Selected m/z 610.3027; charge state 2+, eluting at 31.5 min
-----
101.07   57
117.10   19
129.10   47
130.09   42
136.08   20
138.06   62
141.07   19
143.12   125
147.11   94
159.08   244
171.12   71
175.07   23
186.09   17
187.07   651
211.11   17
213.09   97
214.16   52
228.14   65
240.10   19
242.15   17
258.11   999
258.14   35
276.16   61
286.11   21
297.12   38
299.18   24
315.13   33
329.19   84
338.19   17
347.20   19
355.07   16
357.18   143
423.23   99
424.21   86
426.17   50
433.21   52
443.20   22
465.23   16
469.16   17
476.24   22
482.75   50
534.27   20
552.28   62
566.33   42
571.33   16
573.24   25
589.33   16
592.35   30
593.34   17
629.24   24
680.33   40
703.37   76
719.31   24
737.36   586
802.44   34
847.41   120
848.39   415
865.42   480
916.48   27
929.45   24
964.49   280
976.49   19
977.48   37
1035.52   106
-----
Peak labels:
m/z 129.10: y1-H2O
m/z 130.09: y1-NH3
m/z 147.11: y1
m/z 175.07: a2
m/z 258.14: y2-H2O
m/z 276.16: y2
m/z 286.11: b3-H2O
m/z 329.19: y3-H2O
m/z 347.20: y3
m/z 476.24: y4
m/z 589.33: y5
m/z 703.37: y6
m/z 802.44: y7
m/z 916.48: y8
Peptide candidates:
- DSTNVNIEAEK 0.90
Modified residues: none | Formula: C49H82N14O22 | Calculated mass: 1218.5728 Da | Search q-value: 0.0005 | Protein match: Alpha/beta hydrolase (CNY62_12350, A0A291C161) | Residues: 134-144 | Taxon: Brochothrix thermosphacta
Likely co-fragmented peptide: DAAVQGQEFEK/2 at m/z 611.30, with b2 187.07, b3 258.11, b4 357.18, y3 423.23, y4 552.28, y5 680.33, y6 737.36, y7 865.42, y8 964.49, y9 1035.52

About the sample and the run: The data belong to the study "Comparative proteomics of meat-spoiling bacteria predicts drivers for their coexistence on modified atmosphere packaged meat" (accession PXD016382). The sample: material: bacterial cells; medium: meat simulation medium; time: exponential growth phase. Digestion was done with trypsin. Tandem mass spectra were obtained on Q Exactive HF-X by means of HCD fragmentation.